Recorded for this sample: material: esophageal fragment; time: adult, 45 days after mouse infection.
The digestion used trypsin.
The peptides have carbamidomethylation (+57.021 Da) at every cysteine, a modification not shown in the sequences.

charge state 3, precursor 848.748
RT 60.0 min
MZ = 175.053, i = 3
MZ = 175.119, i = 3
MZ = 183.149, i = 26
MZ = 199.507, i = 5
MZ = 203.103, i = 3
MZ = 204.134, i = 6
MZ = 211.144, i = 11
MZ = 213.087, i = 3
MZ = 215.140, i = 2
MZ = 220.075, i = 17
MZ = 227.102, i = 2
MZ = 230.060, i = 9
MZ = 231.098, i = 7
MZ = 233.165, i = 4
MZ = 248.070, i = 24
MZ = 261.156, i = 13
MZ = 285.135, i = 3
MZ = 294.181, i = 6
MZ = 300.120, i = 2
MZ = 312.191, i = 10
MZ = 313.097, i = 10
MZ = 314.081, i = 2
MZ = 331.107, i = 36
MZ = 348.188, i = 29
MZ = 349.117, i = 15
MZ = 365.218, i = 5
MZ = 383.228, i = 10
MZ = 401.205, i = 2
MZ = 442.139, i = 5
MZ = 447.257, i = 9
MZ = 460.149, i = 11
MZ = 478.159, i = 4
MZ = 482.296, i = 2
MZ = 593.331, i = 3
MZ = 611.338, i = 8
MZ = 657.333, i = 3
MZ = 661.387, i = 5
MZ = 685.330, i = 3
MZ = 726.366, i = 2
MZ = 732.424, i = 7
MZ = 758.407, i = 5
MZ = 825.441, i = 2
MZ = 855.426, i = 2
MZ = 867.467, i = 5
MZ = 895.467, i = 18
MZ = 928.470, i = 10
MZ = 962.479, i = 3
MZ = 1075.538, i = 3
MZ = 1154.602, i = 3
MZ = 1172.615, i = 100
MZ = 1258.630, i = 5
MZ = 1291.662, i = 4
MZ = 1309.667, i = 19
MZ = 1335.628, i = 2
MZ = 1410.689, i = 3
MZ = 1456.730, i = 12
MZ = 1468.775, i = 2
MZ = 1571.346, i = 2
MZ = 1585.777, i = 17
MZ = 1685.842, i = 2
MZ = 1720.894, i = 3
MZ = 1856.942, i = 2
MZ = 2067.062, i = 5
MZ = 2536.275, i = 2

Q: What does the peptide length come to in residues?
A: 24 residues in total.

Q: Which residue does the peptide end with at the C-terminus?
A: Lysine, written K.

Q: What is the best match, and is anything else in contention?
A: CSTEPITAVEFHPLDDATLVSGGK - 99%

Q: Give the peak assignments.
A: 204.134 (y2), 261.156 (y3), 348.188 (y4), 447.257 (y5), 661.387 (y7), 732.424 (y8), 962.479 (y10), 1172.615 (y12), 1309.667 (y13), 1456.730 (y14), 1585.777 (y15), 1856.942 (y18), 2067.062 (y20), 248.070 (b2), 349.117 (b3), 478.159 (b4), 1154.602 (y12-H2O), 1291.662 (y13-H2O), 230.060 (b2-H2O), 331.107 (b3-H2O), 460.149 (b4-H2O), 220.075 (a2), 183.149 (int. PI-CO), 203.103 (int. TE-CO), 211.144 (int. PI), 213.087 (int. TE-H2O), 215.140 (int. IT), 227.102 (int. EP), 231.098 (int. TE), 285.135 (int. FH), 294.181 (int. PIT-H2O), 312.191 (int. PIT), 383.228 (int. PITA), 401.205 (int. TAVE), 482.296 (int. PITAV), 611.338 (int. PITAVE)

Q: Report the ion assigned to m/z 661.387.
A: The signal at m/z 661.387 corresponds to y7, namely the last 7 residues (TLVSGGK), charge 1+.

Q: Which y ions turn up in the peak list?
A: y2, y3, y4, y5, y7, y8, y10, y12, y13, y14, y15, y18 and y20.

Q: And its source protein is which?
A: Putative WD-repeat protein (A0A3Q0KRN3), residues 553 to 576 (not unique: other genes encoding it, 2).